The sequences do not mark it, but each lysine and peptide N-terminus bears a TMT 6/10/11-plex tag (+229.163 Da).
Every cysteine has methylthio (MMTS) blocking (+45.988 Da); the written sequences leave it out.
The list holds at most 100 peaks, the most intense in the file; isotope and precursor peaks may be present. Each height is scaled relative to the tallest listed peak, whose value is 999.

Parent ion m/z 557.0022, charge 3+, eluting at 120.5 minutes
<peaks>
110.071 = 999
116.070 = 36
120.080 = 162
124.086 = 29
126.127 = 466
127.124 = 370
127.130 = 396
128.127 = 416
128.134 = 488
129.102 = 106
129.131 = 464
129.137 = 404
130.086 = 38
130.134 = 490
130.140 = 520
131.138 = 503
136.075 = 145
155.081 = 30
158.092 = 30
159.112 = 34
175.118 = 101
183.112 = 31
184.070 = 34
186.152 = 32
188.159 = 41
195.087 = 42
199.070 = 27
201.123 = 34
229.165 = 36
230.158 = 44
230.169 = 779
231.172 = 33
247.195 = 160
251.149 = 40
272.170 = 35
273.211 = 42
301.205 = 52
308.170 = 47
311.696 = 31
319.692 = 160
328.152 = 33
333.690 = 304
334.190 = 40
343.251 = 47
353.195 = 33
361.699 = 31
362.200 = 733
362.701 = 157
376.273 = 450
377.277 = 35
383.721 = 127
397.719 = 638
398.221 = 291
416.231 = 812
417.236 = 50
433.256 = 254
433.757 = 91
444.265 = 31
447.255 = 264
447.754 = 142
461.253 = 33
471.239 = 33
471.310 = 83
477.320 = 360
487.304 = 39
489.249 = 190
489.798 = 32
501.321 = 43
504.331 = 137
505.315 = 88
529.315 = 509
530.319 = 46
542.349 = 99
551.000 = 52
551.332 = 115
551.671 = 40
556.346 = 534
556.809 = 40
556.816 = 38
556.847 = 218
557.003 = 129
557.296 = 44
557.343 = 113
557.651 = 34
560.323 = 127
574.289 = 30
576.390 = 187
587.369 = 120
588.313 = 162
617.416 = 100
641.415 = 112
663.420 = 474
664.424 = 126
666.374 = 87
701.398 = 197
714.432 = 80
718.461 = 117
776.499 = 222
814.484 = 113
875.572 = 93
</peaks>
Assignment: ADLHGAVISVTK, secure
PTMs: only the fixed ones; Theoretical neutral mass: 1667.9976 Da; Share of listed intensity explained: 74%; Bonds covered: 11 of 11; Protein match: Ribonuclease P protein subunit p29 (Pop4, Q5M882); Protein positions: 134-145; Taxon: Rattus norvegicus; Observed mass: 1667.985 Da; Residues the ladder does not order: none
Fragment ions: 376.27: y1; 477.32: y2; 576.39: y3; 663.42: y4; 776.50: y5; 875.57: y6; 301.21: b1; 416.23: b2; 529.32: b3; 666.37: b4; 333.69: b4^2; 362.20: b5^2; 397.72: b6^2; 447.26: b7^2; 230.16: y2-H2O^2; 353.20: b5-H2O^2; 273.21: a1; 501.32: a3; 551.00: parent-H2O^3; 551.33: parent-NH3^3; 557.00: parent^3; 183.11: int IS-H2O; 195.09: int HG; 201.12: int IS; 251.15: int LH; 308.17: int LHG; 110.07: immonium H; 230.17: intact tag; 126.13: reporter; 127.12: reporter; 127.13: reporter; 128.13: reporter; 128.13: reporter; 129.13: reporter; 129.14: reporter; 130.13: reporter; 130.14: reporter; 131.14: reporter; 231.17: intact tag+i; 334.19: b4^2+i; 362.70: b5^2+i; 377.28: y1+i; 398.22: b6^2+i; 417.24: b2+i; 447.75: b7^2+i; 530.32: b3+i; 551.67: parent-NH3^3+i; 557.34: parent^3+i; 664.42: y4+i

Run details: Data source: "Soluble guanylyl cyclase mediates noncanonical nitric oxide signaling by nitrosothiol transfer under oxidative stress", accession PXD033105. Organisms in this study: Mus musculus and Rattus norvegicus. Protease used: trypsin. Mass spectrometer: Q Exactive HF.